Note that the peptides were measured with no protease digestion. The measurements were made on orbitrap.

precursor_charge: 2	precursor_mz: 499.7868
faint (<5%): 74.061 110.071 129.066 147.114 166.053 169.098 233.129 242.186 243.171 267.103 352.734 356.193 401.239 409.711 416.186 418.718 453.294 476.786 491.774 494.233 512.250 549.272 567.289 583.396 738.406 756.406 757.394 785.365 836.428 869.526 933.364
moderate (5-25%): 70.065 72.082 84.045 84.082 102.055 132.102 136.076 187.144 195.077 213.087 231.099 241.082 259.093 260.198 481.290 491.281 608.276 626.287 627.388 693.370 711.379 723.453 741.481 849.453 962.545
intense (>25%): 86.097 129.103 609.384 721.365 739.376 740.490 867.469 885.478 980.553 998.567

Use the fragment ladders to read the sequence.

Neutral mass 997.559 Da (precursor m/z 499.7868, 2+).

Beginning at water plus a proton (19.018), read the y ions from the C-terminus:
y1 132.102: +113.084 = L/I
y2 260.198: +128.096 = K
y ion 740.490: +480.292 = residues left unassigned
y ion 869.526: +129.036 = E
MH+ exceeds the last y ion by 129.04, corresponding to E

b series from the N-terminal end, starting value H+ (1.007):
b2 259.093: +258.086 = maybe E + E
b4 512.250: +253.157 = tentatively P + R, order unknown
b ion 626.287: +114.037 = maybe N, or G + G
b ion 739.376: +113.089 = L/I
b ion 867.469: +128.093 = K
What is left from the last b ion to MH+ less water: 113.09 = L/I

Combined: EE<253.157><114.037>LKL. These steps give only the mass of each gap. L = Leu or Ile.

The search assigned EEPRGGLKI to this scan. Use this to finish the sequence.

253.157: PR, 253.154 by calculation
114.037: GG, 114.043 by calculation
Whole peptide: calculated 997.556 Da, measured 997.559.

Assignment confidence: very high
What each peak is: y1 +I = 132.102; y2 +K = 260.198; y7 = 740.490; y8 +E = 869.526; b2 +EE = 259.093; b4 +PR = 512.250; b6 +GG = 626.287; b7 +L = 739.376; b8 +K = 867.469; y2-H2O = 242.186; y2-NH3 = 243.171; y7-NH3 = 723.453; b2-H2O = 241.082; b4-H2O = 494.233; b6-H2O = 608.276; b7-H2O = 721.365; b8-H2O = 849.453; a1 = 102.055; a2 = 231.099; a7 = 711.379; parent-NH3²⁺ = 491.281; parent = 998.567; int. PRGGL = 481.290; int. PRGGLK = 609.384; immonium P = 70.065; immonium E-H2O = 84.045; immonium K-NH3 = 84.082; immonium L/I = 86.097